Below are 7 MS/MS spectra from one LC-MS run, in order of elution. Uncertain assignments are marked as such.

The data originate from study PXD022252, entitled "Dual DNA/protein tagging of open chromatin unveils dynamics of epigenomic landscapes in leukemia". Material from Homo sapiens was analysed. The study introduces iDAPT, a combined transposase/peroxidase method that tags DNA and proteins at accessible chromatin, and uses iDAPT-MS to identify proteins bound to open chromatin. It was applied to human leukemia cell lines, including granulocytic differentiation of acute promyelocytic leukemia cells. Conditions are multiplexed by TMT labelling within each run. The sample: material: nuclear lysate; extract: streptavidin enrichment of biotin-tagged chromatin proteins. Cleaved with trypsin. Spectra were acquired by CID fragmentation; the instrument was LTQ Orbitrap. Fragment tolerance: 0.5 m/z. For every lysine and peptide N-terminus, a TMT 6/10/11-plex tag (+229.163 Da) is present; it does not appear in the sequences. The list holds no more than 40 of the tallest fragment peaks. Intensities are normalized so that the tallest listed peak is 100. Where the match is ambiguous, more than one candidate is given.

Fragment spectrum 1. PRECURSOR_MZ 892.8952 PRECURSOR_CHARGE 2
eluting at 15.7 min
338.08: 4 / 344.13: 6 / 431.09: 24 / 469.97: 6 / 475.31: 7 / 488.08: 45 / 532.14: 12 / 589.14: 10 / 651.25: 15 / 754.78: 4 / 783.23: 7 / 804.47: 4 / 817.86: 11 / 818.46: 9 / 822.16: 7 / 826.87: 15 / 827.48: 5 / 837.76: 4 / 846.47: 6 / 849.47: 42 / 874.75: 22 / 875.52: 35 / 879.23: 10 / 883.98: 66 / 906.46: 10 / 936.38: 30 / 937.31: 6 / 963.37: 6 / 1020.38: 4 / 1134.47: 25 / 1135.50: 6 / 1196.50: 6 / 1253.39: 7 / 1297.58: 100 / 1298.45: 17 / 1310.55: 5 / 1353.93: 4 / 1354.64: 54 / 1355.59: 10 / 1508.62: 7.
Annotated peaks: b1 (344.13), y6 (431.09), b2 (475.31), y7 (488.08), b3 (532.14), b4 (589.14), y8 (651.25), y10-H2O (804.47), y10 (822.16), b6 (849.47), y11 (879.23), precursor-H2O++ (883.98), b7 (906.46), y12 (936.38), y12 iso1 (937.31), b8 (963.37), b9 (1020.38), b10 (1134.47), b10 iso1 (1135.50), y14 (1196.50), y15 (1253.39), b11 (1297.58), b11 iso1 (1298.45), y16 (1310.55), b12 (1354.64), b12 iso1 (1355.59), b14 (1508.62)
Shortlist:
* NMGGPYGGGNYGPGGSGG [confident]
Modifications: only the fixed ones
Chemical formula: C72[13C]4H110N21[15N]O26S
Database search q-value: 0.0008
Protein match: Heterogeneous nuclear ribonucleoproteins A2/B1 (HNRNPA2B1, P22626)
Peptide ends: one end was not made by the enzyme
Residues the ladder does not order: P5-Y6, P13-G14, G15-G18

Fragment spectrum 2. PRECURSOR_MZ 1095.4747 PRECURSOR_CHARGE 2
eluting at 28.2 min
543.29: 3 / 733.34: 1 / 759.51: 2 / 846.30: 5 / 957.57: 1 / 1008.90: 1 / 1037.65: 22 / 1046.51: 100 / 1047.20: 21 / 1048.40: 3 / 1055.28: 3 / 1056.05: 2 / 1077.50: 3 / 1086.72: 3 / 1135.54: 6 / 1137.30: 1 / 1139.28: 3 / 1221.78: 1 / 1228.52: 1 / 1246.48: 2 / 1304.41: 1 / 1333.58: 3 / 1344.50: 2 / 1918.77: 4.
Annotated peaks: y5 (543.29), b4 (733.34), y7 (759.51), b5 (846.30), y9-H3PO4 (957.57), precursor-H3PO4++ (1046.51), y9 (1055.28), precursor-H2O++ (1086.72), b8 (1135.54), y12-H3PO4 (1246.48), b10-H3PO4 (1333.58), y12 (1344.50), b15 (1918.77)
Shortlist:
* MNEEISSDS[Phospho]ESESLAPR [leaning]
* MNEEISSDSES[Phospho]ESLAPR [doubtful]
The site of the modification is ambiguous.
Protein match: U3 small nucleolar RNA-interacting protein 2 (RRP9, O43818)

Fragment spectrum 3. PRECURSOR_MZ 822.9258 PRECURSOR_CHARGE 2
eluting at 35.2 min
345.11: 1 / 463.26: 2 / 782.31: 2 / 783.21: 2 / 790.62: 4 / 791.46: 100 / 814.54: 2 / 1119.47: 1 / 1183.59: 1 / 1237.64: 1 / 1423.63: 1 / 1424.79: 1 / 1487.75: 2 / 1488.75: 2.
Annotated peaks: b1 (345.11), y2 (463.26)
Shortlist:
* DM[Oxidation]GYGNWISK [tentative]

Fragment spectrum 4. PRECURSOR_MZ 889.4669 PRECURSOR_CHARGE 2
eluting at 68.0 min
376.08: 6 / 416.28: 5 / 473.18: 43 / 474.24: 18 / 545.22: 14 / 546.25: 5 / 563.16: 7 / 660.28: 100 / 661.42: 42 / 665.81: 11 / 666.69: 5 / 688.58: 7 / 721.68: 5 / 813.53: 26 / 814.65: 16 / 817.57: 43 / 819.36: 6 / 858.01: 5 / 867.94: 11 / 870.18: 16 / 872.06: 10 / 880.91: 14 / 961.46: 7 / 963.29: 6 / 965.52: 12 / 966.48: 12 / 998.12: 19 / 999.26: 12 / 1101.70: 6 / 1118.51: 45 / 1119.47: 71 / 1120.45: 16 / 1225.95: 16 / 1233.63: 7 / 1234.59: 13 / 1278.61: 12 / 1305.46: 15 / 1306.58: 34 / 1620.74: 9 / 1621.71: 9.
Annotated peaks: y1 (376.08), b1 (416.28), y2 (473.18), y2 iso1 (474.24), b2 (545.22), b2 iso1 (546.25), b3 (660.28), b3 iso1 (661.42), y5 (813.53), y5 iso1 (814.65), b6 (965.52), y8 (1118.51), b8 (1119.47), b8 iso1 (1120.45), y9 (1233.63), b9 (1305.46)
Shortlist:
* WEN[Deamidated]GTFPGWPK [confident]
Modifications: deamidation on N3
Chemical formula: C80[13C]8H122N16[15N]2O21
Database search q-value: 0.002
Protein match: Splicing factor 3A subunit 3 (SF3A3, Q12874)
Residues the ladder does not order: G4-F6, P7-G8

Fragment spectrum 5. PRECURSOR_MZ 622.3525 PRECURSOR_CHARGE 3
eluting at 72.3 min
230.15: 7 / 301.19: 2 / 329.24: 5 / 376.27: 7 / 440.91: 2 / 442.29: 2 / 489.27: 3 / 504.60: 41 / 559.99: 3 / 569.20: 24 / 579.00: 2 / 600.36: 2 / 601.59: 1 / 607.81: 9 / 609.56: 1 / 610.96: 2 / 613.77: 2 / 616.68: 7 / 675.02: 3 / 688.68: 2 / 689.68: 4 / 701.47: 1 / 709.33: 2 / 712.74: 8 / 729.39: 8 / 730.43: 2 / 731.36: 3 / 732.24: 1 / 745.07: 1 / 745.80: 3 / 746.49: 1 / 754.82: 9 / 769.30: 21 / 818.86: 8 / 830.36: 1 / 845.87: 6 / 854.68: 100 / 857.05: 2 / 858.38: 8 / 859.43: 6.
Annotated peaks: none
Shortlist: no confident match

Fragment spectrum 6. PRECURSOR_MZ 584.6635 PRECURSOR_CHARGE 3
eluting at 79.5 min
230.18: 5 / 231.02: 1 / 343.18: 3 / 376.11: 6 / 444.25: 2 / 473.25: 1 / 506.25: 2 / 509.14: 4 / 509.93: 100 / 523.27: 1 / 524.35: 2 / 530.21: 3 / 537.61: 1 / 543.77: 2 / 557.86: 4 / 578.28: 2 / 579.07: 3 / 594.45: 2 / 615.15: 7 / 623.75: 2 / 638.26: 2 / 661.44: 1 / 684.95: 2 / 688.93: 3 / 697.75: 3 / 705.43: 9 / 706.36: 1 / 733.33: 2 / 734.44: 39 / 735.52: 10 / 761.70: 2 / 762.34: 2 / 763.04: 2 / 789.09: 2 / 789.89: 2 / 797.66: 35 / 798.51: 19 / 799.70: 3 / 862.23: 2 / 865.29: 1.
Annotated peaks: none
Shortlist: no peptide assigned

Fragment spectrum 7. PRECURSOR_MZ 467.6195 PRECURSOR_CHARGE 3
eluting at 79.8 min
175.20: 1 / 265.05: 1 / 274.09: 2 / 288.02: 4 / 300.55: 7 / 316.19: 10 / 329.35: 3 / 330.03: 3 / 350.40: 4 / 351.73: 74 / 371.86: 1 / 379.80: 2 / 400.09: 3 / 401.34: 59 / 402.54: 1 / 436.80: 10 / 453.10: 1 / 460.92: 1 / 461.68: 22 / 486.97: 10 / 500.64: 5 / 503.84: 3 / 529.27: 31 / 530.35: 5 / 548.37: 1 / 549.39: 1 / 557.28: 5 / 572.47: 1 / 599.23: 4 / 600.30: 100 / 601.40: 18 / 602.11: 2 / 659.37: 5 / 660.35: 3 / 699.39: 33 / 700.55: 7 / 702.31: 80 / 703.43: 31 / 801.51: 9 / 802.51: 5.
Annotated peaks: y2 (288.02), y5++ (316.19), b1 (329.35), b5++ (350.40), y6++ (351.73), b2 (400.09), y3 or y7++ (401.34), y8++ (436.80), precursor-H2O+++ (461.68), b3 (529.27), b9++ (557.28), b4 (600.30), b4 iso1 (601.40), b5 (699.39), b5 iso1 (700.55), y6 (702.31), y6 iso1 (703.43), y7 (801.51), y7 iso1 (802.51)
Shortlist:
* VAEAVAT[Dehydrated]FLIR [fairly confident]
Modifications: dehydration on T7
Chemical formula: C63[13C]4H110N15[15N]O16
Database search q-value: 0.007
Protein match: Protein phosphatase methylesterase 1 (PPME1, Q9Y570)
Residues the ladder does not order: T7-L9, I10-R11